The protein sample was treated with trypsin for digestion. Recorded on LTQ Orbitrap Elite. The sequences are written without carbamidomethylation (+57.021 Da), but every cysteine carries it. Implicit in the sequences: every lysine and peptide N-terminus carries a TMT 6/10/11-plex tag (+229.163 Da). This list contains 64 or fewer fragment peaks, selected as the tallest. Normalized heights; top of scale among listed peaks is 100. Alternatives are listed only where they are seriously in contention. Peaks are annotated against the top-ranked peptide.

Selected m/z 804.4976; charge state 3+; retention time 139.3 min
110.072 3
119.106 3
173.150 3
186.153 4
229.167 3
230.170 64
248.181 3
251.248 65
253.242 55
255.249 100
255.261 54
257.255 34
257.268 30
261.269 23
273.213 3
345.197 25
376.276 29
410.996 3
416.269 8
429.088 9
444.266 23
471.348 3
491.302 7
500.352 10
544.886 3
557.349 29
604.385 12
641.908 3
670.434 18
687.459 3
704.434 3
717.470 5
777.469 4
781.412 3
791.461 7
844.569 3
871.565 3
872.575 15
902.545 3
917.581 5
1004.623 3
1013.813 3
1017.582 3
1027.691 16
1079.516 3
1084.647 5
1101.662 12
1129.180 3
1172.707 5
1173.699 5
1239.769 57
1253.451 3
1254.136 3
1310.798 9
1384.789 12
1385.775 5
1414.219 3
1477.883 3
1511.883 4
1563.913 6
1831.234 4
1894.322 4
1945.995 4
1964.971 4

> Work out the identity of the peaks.
- 376.276: y1 +K
- 491.302: y2 +D
- 604.385: y3 +L
- 717.470: y4 +L
- 917.581: y6 +SL
- 1004.623: y7 +S
- 1101.662: y8 +P
- 1172.707: y9 +A
- 1384.789: y11 +PD
- 345.197: b1 +D
- 444.266: b2 +V
- 557.349: b3 +I
- 670.434: b4 +I
- 1027.691: b5 +K
- 1239.769: b7 +PD
- 1310.798: b8 +A
- 704.434: b9^2+ +P
- 791.461: b11^2+ +SS
- 1084.647: y8-NH3
- 1563.913: b11-H2O
- 416.269: a2
- 230.170: whole tag

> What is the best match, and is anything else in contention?
DVIIKPDAPSSLLLDK
Confidence: 99%

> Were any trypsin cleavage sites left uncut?
Zero missed sites.

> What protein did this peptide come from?
Geranylgeranyl transferase type-2 subunit beta (A0A3Q2D953), residues 19 to 34; it is shared, with other genes numbering 3.

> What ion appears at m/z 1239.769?
m/z: 1239.769 | Ion: b7 | Description: the first 7 residues (DVIIKPD), charge 1+